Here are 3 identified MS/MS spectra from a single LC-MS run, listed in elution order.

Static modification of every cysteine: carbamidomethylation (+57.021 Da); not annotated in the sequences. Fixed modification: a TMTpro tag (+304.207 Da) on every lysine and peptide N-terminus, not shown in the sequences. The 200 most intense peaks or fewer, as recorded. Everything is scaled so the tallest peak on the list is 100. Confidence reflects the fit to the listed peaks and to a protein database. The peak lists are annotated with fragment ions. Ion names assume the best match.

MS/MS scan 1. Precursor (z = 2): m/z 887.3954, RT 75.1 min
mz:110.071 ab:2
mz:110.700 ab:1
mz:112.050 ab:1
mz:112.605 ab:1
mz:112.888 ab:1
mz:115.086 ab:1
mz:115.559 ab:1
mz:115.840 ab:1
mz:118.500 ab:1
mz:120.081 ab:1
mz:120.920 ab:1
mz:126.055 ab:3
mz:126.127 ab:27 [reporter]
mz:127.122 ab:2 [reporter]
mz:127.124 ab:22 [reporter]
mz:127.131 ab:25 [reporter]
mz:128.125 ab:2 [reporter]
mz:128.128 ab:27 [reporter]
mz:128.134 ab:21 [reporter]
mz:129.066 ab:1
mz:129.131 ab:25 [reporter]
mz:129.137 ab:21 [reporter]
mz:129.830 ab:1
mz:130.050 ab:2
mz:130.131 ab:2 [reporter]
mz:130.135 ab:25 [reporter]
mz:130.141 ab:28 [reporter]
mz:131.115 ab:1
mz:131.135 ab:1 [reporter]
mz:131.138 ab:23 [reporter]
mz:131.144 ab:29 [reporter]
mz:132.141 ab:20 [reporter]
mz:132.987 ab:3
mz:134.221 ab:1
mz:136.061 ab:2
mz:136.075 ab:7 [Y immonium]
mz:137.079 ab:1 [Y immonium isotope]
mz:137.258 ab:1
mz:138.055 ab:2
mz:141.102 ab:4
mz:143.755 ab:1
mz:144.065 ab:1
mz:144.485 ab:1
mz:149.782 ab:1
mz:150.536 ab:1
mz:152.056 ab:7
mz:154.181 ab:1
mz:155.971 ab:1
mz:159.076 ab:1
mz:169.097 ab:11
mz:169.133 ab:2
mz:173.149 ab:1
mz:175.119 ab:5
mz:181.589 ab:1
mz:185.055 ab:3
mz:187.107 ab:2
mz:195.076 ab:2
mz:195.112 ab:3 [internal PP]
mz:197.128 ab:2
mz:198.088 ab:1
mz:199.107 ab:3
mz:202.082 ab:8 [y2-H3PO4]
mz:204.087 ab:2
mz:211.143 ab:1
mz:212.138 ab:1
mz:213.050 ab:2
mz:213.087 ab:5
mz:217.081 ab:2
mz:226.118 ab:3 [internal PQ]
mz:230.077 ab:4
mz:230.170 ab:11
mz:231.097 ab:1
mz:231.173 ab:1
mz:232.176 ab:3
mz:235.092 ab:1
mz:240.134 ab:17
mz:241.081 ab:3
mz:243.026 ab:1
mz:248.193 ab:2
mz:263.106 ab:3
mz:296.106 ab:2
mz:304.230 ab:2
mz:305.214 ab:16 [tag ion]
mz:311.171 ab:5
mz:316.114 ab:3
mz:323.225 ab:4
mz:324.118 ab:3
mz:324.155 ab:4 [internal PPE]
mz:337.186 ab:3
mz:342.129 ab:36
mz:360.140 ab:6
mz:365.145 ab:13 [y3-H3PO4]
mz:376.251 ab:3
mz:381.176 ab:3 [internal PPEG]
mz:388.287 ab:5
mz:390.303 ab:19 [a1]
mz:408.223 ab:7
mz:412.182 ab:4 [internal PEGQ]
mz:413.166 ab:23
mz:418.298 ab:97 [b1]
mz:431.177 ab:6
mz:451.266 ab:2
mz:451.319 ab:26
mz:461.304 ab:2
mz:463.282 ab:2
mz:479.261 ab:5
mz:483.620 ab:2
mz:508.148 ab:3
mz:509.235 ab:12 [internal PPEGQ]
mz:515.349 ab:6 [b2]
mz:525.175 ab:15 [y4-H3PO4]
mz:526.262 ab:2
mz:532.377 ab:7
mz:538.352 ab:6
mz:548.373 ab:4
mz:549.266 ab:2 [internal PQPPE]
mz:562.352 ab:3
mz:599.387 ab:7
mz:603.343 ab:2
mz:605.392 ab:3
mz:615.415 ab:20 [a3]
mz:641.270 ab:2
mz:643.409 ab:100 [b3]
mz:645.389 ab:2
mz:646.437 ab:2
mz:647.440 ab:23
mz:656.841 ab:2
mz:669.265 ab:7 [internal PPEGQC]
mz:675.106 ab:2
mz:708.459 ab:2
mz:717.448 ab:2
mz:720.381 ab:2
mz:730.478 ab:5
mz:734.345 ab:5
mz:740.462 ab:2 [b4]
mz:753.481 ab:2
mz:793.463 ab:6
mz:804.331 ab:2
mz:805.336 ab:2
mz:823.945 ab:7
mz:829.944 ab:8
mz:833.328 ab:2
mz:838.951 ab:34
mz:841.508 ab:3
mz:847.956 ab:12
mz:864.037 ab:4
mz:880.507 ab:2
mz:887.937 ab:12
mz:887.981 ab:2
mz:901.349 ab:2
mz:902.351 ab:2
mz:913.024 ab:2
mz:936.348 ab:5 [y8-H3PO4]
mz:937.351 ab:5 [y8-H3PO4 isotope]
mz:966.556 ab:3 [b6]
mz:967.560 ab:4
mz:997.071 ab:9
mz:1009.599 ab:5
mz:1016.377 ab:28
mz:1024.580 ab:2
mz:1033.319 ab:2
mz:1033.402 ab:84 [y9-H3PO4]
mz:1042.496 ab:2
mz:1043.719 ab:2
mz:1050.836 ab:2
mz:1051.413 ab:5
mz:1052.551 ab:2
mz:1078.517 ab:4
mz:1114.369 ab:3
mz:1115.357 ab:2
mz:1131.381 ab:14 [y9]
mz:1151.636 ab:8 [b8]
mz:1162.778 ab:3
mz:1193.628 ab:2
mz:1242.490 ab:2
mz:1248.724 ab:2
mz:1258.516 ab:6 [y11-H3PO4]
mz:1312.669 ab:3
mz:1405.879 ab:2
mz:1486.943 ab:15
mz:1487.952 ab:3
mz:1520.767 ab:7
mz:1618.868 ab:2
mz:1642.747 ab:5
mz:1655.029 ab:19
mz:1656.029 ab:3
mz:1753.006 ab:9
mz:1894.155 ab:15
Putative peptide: LPQPPEGQCYS[Phospho]N 99%
Modified residues: phosphorylation on S11
Mass error: -0.2 ppm

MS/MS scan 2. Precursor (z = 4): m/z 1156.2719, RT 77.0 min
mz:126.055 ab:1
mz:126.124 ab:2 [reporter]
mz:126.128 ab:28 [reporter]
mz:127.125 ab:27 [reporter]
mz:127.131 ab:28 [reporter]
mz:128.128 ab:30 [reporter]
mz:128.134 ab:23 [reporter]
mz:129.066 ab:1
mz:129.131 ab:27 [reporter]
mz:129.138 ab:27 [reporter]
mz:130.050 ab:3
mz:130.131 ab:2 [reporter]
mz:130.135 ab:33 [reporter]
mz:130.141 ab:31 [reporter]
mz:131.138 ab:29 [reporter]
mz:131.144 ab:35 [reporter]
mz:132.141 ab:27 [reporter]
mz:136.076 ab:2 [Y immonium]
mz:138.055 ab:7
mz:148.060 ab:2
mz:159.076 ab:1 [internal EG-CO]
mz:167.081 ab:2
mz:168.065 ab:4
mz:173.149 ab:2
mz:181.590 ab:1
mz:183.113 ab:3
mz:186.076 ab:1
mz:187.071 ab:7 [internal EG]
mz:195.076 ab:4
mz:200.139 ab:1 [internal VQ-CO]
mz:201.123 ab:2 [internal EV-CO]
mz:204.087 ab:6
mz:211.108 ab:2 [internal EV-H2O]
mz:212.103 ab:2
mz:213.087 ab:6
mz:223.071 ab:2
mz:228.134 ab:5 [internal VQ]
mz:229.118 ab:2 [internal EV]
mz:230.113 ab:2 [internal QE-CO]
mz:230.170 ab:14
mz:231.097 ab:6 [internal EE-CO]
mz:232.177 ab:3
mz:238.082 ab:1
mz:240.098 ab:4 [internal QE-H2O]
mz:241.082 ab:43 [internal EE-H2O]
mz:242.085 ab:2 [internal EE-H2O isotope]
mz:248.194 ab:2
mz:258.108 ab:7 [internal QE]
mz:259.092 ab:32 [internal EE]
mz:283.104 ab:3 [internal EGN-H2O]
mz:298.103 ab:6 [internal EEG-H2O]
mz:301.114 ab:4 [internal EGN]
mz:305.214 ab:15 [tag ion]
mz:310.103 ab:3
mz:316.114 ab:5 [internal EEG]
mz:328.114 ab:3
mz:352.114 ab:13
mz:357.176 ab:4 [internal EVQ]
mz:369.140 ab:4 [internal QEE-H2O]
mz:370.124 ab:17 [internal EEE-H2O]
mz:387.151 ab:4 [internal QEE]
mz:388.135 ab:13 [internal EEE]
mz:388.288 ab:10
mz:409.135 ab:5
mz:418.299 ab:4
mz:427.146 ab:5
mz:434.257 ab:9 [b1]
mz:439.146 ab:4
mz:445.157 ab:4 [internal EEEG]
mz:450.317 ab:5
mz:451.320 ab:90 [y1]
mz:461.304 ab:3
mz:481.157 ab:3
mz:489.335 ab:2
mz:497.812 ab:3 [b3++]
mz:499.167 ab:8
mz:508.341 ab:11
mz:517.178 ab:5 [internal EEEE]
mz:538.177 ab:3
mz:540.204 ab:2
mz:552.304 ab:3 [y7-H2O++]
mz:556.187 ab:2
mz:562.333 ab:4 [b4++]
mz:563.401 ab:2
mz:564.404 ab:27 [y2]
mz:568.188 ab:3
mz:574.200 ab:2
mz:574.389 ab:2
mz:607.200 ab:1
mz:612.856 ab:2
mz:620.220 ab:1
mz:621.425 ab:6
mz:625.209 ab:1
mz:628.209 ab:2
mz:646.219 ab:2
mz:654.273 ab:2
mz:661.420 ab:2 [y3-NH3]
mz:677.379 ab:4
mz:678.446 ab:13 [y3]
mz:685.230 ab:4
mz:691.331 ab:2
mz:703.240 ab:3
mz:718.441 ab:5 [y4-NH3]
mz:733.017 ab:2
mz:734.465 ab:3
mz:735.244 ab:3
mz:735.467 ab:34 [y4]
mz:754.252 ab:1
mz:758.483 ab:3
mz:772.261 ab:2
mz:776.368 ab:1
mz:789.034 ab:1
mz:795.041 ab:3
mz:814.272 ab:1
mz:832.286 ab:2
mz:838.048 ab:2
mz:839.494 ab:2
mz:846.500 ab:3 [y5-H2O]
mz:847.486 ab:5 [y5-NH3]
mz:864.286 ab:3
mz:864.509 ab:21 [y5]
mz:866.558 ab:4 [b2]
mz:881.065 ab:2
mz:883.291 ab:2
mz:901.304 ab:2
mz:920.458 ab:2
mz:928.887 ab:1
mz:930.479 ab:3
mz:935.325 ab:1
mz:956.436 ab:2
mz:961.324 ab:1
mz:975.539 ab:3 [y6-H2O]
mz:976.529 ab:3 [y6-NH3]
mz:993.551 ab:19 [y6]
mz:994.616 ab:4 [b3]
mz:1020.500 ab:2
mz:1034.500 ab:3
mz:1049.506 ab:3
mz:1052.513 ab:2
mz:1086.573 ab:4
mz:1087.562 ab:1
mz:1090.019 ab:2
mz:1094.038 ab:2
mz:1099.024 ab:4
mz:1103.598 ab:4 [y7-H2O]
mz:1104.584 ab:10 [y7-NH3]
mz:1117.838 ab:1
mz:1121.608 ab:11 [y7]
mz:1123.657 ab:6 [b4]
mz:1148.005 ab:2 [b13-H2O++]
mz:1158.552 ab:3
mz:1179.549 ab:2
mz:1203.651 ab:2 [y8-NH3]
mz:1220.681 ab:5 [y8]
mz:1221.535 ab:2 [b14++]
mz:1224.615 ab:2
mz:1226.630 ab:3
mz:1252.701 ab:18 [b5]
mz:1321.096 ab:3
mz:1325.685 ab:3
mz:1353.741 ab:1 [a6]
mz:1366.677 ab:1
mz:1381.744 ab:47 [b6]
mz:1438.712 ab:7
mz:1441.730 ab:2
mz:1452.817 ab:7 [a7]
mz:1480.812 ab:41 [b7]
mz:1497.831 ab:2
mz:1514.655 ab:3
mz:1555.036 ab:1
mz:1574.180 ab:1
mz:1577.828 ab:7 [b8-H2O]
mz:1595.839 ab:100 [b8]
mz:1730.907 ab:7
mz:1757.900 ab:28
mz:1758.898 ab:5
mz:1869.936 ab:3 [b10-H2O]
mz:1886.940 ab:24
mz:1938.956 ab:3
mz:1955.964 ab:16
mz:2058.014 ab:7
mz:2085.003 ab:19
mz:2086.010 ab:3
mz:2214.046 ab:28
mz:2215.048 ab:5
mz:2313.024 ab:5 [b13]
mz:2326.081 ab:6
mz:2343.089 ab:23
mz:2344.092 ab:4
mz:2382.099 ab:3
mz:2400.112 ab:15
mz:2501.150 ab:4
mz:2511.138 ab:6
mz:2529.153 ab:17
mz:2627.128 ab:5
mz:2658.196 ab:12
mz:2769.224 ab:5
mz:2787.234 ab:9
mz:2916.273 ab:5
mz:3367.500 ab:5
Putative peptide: EKQEEEVDYES[Phospho]EEEGEEEEEEEVQEEGNIK 98%
Modified residues: phosphorylation on S11
Mass error: -0.0 ppm
From protein: DNA-directed RNA polymerase I subunit RPA1 (Polr1a, O35134)
Organism: Mus musculus

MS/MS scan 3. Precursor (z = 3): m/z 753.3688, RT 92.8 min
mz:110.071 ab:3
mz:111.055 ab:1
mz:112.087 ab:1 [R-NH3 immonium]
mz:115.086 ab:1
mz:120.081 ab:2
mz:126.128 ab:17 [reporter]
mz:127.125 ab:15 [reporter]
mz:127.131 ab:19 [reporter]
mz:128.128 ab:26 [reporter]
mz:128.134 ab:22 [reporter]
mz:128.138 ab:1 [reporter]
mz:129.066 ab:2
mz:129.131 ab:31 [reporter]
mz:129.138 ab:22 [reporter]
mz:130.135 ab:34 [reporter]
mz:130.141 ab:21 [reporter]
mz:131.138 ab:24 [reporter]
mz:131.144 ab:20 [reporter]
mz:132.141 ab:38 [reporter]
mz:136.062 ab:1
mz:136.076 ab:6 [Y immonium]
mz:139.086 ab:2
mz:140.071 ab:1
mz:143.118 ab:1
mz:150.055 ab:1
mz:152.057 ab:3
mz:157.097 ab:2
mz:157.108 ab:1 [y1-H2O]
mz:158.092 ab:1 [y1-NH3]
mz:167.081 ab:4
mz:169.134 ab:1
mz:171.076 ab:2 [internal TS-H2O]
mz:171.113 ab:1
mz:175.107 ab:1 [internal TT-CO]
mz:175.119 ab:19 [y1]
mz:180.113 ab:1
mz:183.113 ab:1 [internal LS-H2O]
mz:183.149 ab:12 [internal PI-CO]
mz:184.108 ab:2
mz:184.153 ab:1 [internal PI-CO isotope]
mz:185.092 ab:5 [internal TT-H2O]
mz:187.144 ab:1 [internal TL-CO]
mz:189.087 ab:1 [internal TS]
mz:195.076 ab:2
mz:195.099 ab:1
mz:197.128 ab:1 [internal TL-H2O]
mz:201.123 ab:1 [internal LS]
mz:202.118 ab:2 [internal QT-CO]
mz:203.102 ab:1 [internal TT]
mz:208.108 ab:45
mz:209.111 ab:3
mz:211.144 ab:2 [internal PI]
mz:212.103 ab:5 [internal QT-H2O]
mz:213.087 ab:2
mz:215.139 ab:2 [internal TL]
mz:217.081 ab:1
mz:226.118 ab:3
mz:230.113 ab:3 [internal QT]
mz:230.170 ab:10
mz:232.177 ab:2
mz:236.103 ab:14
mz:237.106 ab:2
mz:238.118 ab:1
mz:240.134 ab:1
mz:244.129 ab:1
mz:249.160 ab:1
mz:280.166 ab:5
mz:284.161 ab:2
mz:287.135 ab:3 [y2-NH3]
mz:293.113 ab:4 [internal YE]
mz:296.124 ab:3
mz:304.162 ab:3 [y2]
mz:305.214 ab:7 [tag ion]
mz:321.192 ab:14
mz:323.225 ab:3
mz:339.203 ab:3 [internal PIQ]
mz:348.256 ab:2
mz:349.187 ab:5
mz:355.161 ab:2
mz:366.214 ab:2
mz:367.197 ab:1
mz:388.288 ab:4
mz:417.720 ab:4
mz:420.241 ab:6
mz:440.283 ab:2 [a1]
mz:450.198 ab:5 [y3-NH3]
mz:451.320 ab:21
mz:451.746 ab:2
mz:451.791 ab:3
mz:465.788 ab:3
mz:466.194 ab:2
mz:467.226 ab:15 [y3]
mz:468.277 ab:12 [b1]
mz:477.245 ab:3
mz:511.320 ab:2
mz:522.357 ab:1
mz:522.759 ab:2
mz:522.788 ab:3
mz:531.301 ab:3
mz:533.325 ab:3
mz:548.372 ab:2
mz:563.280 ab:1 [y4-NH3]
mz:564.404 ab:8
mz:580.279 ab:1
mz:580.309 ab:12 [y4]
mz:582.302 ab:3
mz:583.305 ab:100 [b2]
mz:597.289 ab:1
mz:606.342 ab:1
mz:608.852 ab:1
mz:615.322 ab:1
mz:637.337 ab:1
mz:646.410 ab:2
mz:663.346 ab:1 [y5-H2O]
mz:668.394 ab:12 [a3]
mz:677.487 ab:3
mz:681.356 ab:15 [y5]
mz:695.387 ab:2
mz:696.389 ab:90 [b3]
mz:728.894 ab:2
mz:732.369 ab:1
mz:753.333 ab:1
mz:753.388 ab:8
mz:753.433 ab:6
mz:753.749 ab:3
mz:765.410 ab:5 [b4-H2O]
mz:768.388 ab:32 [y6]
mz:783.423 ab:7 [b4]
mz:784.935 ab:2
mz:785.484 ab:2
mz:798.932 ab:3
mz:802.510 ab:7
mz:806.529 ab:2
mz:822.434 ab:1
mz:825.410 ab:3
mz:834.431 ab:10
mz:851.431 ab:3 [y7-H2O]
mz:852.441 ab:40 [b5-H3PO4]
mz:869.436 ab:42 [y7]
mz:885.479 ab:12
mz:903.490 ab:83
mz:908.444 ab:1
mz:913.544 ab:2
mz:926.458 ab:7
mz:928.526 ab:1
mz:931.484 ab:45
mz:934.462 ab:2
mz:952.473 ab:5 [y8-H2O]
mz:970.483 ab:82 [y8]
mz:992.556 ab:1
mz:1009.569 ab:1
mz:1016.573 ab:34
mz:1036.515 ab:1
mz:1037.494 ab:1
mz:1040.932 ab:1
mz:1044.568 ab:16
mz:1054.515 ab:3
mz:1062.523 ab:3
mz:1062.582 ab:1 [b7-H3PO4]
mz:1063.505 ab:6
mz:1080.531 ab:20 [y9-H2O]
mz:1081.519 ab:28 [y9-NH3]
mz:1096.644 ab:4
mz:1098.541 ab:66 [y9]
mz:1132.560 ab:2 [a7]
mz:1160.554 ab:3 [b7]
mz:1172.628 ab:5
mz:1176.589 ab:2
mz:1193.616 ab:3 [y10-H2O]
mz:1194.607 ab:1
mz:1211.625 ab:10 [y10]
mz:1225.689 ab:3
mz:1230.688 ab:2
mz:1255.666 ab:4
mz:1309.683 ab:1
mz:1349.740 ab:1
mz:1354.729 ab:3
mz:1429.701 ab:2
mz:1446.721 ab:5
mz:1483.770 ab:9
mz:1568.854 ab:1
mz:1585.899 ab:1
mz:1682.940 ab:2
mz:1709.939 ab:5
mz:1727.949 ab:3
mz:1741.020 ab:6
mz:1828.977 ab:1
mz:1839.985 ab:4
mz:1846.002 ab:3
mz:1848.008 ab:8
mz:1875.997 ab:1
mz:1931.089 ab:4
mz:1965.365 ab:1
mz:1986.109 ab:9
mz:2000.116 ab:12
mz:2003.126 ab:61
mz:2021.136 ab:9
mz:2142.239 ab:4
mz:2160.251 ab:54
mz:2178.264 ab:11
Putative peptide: YDLSS[Phospho]PIQTTSTLYER 98%
Modified residues: phosphorylation on S5
Mass error: +0.3 ppm
From protein: Transmembrane protein 214 (Tmem214, Q8BM55)
Organism: Mus musculus

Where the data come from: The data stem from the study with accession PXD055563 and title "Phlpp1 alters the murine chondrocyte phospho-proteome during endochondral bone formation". In terms of species, the sample is from Mus musculus. Sample details: material: chondrocytes; extract: phosphopeptide enriched (Fe-NTA); fraction: 05. Proteolysis was carried out with trypsin. Measurements were performed with Orbitrap Fusion Lumos as the instrument.